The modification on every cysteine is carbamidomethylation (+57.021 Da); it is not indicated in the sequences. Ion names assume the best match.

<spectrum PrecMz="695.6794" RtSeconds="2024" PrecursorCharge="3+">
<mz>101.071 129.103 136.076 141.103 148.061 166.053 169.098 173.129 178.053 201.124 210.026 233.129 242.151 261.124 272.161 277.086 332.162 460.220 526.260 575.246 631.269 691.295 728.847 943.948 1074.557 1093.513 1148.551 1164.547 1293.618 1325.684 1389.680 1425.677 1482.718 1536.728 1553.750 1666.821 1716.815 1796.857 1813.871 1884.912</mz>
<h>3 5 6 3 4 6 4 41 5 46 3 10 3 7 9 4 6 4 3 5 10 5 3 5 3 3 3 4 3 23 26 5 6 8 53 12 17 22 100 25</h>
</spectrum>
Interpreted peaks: 148.061 y1 +E | 526.260 y4 +HQL | 1482.718 y12 | 1553.750 y13 +A | 1716.815 y14 +Y | 1813.871 y15 +P | 1884.912 y16 +A | 201.124 b2 +SL | 272.161 b3 +A | 1536.728 y13-NH3 | 1796.857 y15-NH3 | 173.129 a2 | 141.103 int(AP-CO) | 169.098 int(AP) | 233.129 int(PY-CO) | 242.151 int(QL) | 261.124 int(PY) | 332.162 int(APY) | 460.220 int(PYAQ) | 575.246 int(PYAQD) | 101.071 immonium Q | 136.076 immonium Y
Call: SLAPYAQDTQEKLNHQLE [probable]
Modifications: none
Elemental formula: C90H141N25O32
Error: -0.5 ppm
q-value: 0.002
Organism: Homo sapiens
Neutral mass: 2084.016 Da

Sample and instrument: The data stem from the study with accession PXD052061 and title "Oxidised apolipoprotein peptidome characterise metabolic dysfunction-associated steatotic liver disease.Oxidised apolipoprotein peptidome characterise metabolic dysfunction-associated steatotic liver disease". Organism: Homo sapiens. Conditions of this sample: material: serum. No protease step here; the peptides were measured undigested. Data were collected on Q Exactive.